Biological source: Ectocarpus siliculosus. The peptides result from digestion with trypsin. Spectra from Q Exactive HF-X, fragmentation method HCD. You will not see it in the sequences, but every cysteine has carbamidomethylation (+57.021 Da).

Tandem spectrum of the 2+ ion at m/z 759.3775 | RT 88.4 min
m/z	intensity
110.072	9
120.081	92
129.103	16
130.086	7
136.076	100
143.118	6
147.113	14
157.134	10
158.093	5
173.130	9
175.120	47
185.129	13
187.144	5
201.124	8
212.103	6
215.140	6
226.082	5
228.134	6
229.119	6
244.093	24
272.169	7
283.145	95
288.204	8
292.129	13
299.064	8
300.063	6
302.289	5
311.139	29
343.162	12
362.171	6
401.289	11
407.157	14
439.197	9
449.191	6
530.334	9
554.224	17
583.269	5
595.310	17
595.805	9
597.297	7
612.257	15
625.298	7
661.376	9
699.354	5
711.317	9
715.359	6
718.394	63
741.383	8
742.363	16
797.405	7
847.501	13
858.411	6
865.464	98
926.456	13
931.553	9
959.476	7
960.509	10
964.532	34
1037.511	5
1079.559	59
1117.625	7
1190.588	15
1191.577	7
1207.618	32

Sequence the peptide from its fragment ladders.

Taking the precursor at m/z 759.3775 with its charge of 2+, we get a neutral mass of 1516.740 Da.

y series, C-terminal end first, starting from the mass of water plus a proton (19.018):
y1 175.120: +156.102 = R
y2 288.204: +113.084 = L/I
y3 401.289: +113.085 = L/I
y4 530.334: +129.045 = E
y5 661.376: +131.042 = M
y6 718.394: +57.018 = G
y7 865.464: +147.070 = F
y8 964.532: +99.068 = V
y9 1079.559: +115.027 = D
y10 1207.618: +128.059 = Q
Taking the last y ion from MH+ leaves 310.13 = a gap (could be F + Y, in either order)

b ladder as read from the N-terminus, with a proton (1.007) as the base:
b2 311.139: +310.132 = a gap (could be F + Y, in either order)
b3 439.197: +128.058 = Q
b4 554.224: +115.027 = D

Reading, N- to C-terminus: [310.132 Da]QDVFGMELLR (unresolved stretches are given as masses). Read L as L or I.

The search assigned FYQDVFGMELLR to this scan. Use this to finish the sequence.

310.132 Da is FY, whose residues add up to 310.132.
Whole peptide: calculated 1516.738 Da, measured 1516.740.

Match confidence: 0.99
Peak assignments: imm. Y at 136.076; y7 at 865.464; a2 at 283.145; imm. F at 120.081; y6 at 718.394; y9 at 1079.559; y1 at 175.120; y8 at 964.532; y10 at 1207.618; b2 at 311.139; QD internal at 244.093; b4 at 554.224; y10-H2O++ at 595.310; y10-NH3 at 1190.588; YQD internal at 407.157; YQ internal at 292.129; QDV internal at 343.162; y3 at 401.289; b3 at 439.197; y4 at 530.334; y5 at 661.376; y10-NH3++ at 595.805; y2 at 288.204; DVF internal at 362.171; y1-NH3 at 158.093